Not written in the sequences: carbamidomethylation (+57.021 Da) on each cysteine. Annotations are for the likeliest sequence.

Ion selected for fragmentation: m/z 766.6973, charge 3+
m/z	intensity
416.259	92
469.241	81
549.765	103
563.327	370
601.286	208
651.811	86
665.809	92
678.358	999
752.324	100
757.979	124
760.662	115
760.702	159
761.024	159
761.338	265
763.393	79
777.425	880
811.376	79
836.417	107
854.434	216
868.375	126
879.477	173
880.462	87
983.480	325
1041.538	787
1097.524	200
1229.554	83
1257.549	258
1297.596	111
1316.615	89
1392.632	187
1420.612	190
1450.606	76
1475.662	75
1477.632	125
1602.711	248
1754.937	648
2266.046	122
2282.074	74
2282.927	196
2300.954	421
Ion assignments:
416.259,y3 +LQR
563.327,y4 +F
678.358,y5 +D
777.425,y6 +V
1041.538,y8 +YT
601.286,y9^2 +C
1602.711,y14
854.434,b8
983.480,b9 +E
1097.524,b11 +GG
1257.549,b12 +C
1420.612,b13 +Y
761.338,b14^2 +T
868.375,b16^2 +VD
1297.596,y11-18
836.417,b8-18
752.324,b14-18^2
1229.554,a12
760.702,parent-18^3
761.024,parent-17^3
Assignment: ERPELAASEGGCYTVDFLQR
Reliability: very strong
Modified residues: only the fixed ones
Precursor error: -2.0 ppm
Explained intensity: 66%
Cleavages seen: 10 of 19
Protein: Speriolin (Spatc1, Q148B6)
Taxon: Mus musculus
Measured neutral mass: 2297.070 Da
Order not shown by the fragments: E1-A6, A7-S8, L18-R20

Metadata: The sample is from Mus musculus. Recorded for this sample: material: sperm from caudal epididymis; time: 8 weeks old; multiplexed genotypes: Tmem232 knockout and wild type. For digestion, trypsin was used. What were the spectra measured on? timsTOF Pro. Peaks come from MaxQuant's processed lists, in which most multiply charged fragments are given as 1+.